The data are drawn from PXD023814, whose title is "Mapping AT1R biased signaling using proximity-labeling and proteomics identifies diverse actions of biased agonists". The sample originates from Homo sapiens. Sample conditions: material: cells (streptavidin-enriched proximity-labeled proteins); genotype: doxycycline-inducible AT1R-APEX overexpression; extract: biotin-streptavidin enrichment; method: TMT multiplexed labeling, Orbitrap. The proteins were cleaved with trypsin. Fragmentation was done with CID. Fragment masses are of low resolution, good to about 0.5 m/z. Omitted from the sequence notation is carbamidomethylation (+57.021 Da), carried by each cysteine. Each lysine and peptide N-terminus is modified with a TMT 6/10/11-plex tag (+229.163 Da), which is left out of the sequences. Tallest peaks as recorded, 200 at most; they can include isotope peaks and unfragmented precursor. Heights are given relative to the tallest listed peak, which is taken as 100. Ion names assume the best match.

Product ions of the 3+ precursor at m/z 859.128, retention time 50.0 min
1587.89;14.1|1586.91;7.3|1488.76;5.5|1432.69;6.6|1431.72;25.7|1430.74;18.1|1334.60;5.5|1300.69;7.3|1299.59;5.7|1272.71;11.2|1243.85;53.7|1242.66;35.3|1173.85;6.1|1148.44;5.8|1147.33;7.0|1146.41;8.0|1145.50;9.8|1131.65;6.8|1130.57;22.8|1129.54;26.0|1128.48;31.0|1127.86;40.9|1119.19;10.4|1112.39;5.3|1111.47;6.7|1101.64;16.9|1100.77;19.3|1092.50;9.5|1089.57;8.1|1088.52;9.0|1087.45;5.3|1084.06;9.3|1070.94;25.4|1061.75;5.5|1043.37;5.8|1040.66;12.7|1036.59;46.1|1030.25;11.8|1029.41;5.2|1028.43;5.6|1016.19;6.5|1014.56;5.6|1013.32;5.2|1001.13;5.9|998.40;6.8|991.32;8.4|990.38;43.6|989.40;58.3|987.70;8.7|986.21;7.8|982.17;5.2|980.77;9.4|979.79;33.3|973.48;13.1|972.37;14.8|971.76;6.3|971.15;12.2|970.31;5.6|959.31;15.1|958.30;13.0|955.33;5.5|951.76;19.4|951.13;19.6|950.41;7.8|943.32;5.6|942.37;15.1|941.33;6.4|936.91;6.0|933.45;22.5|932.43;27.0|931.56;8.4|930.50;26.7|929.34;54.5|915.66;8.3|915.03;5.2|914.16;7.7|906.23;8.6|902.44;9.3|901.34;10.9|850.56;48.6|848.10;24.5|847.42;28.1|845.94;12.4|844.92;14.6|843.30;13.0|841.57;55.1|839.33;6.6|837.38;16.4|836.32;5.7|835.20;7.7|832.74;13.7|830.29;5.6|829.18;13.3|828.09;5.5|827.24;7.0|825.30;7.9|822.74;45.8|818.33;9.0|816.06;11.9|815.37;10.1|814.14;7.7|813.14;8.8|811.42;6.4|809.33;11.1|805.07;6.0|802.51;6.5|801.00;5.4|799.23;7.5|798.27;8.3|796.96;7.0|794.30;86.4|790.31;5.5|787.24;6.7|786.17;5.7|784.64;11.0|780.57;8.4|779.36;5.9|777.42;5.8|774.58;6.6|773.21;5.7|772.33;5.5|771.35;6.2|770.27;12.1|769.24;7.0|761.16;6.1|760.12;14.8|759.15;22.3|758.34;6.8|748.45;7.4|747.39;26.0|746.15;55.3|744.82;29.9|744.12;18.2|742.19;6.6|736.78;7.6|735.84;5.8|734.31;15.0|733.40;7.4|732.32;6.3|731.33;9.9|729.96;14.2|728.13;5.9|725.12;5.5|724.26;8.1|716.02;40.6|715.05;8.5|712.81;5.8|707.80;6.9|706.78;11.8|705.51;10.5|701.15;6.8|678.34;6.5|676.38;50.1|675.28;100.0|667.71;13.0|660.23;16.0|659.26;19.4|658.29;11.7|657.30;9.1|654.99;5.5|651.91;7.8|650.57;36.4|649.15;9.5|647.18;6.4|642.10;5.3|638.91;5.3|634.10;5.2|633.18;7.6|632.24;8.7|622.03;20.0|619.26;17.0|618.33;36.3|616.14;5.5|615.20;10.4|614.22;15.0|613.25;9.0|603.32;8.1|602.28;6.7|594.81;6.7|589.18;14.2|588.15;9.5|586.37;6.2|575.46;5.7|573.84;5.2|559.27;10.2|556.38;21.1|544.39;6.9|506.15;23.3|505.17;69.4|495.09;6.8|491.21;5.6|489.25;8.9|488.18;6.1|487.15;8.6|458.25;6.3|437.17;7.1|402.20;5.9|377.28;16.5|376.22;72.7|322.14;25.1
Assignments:
  376.22 y1 +K
  505.17 y2 +E
  618.33 y3 +L
  675.28 y4 +G
  746.15 y5 +A
  932.43 y7 +AD
  989.40 y8 +G
  1088.52 y9 +V
  1145.50 y10 +G
  667.71 y12²⁺ +GM
  724.26 y13²⁺ +I
  780.57 y14²⁺ +I
  589.18 b3 +DED
  759.15 b5 +GL
  929.34 b7 +GI
  1242.66 b10 +SII
  1299.59 b11 +G
  650.57 b11²⁺
  716.02 b12²⁺ +M
  794.30 b14²⁺ +GV
  822.74 b15²⁺ +G
  951.13 b18²⁺ +ADA
  979.79 b19²⁺ +G
  487.15 y2-H2O
  657.30 y4-H2O
  972.37 y8-NH3
  1128.48 y10-NH3
  798.27 b6-H2O
  998.40 b8-H2O
  1111.47 b9-H2O
  901.34 a7
  658.29 y4-NH3 or y12-H2O²⁺
  377.28 y1 M+1
  506.15 y2 M+1
  619.26 y3 M+1
  676.38 y4 M+1
  930.50 b7 M+1
  990.38 y8 M+1
  1112.39 b9-H2O M+1
  1146.41 y10 M+1
First choice: DEDGLGISIIGMGVGADAGLEK (near certain)
Monoisotopic mass: 2574.3617 Da | Matched intensity: 40% | Backbone bonds with an ion: 16 of 21 | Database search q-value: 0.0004 | Neutral mass: 2574.362 Da | Order taken from the database: D1-D3, G4-L5, G6-I7, A16-D17